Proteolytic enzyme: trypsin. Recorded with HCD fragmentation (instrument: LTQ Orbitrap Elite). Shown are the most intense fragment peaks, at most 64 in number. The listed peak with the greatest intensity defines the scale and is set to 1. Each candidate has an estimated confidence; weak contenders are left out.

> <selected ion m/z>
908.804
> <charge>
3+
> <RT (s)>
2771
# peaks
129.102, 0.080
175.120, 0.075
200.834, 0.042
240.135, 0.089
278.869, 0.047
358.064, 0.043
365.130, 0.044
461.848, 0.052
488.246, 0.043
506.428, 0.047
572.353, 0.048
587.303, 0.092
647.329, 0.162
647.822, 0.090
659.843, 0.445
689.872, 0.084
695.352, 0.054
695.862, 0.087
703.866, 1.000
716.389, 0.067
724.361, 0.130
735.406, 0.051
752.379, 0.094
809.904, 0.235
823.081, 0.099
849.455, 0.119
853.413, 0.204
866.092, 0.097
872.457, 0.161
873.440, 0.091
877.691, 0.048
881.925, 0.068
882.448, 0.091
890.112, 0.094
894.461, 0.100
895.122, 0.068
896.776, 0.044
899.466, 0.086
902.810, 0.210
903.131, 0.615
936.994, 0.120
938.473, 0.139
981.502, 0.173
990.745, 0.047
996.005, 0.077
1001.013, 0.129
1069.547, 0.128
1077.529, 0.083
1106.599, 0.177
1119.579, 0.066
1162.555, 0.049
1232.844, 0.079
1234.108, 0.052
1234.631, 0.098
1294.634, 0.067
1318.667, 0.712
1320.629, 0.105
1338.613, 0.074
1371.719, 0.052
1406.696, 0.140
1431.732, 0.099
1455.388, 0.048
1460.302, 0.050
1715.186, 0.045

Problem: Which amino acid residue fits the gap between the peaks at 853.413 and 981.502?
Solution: With a residue mass of 128.095, lysine (K) matches the gap of 128.089.

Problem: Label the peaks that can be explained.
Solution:
175.120: y1
572.353: y5
735.406: y6
849.455: y7
1106.599: y10
1318.667: y12
659.843: y12²⁺
1431.732: y13
716.389: y13²⁺
872.457: y16²⁺
1001.013: y18²⁺
1069.547: y19²⁺
1234.108: y22²⁺
587.303: b5
724.361: b6
853.413: b7
981.502: b8
647.329: b11²⁺
703.866: b12²⁺
752.379: b13²⁺
809.904: b14²⁺
881.925: b16²⁺
938.473: b17²⁺
240.135: b2-H2O
695.352: b12-NH3²⁺
902.810: precursor-H2O³⁺
903.131: precursor-NH3³⁺

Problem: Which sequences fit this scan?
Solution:
- KETEVHEKPSQLPDSGLNYGLNIR - 0.99

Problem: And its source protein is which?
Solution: Pre-mRNA-splicing factor cwf28 (cwf28, O43031), residues 75 to 98.

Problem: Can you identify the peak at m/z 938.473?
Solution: m/z: 938.473 | Ion: b17²⁺ | Description: the first 17 residues (KETEVHEKPSQLPDSGL), charge 2+

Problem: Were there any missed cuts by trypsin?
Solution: The enzyme failed to cut after K1, giving a count of 1.

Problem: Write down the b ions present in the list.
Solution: b5, b6, b7, b8, b11, b12, b13, b14, b16 and b17.